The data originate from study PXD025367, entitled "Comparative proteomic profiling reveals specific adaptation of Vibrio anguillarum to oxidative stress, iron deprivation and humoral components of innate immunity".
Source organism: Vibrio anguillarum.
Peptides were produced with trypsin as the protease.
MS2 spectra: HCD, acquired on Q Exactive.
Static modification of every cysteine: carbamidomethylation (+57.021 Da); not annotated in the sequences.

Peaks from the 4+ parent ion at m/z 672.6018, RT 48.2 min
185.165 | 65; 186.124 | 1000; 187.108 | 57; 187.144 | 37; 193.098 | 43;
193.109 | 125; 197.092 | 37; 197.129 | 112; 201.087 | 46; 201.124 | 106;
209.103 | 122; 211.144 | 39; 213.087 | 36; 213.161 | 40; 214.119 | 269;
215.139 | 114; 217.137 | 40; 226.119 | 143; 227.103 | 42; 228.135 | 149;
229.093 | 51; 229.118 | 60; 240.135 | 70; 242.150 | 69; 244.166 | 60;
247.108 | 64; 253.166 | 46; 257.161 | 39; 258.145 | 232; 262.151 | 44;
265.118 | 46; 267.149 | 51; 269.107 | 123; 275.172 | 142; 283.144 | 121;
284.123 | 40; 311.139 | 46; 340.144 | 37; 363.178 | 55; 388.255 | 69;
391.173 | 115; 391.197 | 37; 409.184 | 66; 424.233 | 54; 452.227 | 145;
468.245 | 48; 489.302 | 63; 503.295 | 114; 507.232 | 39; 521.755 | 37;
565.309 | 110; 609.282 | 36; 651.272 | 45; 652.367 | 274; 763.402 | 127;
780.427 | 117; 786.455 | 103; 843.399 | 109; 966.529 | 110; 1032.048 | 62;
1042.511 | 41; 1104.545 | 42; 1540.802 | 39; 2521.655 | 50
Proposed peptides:
1. SLNHIYDLFDKELGYVQYTIQK	0.90
Modified residues: none
Bonds covered: 9 of 21
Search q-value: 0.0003
Precursor neutral mass: 2686.378 Da
Residues the ladder does not order: S1-L2, N3-H4, Y6-D7, L8-V16, Q21-K22
Ion assignments: b2 = 201.124; y2-H2O = 257.161; y2-NH3 = 258.145; y2 = 275.172; y3 = 388.255; internal-FDK = 391.197; a4 = 424.233; b4 = 452.227; y4 = 489.302; b5 = 565.309; y5 = 652.367; y6-NH3 = 763.402; y6 = 780.427; b7 = 843.399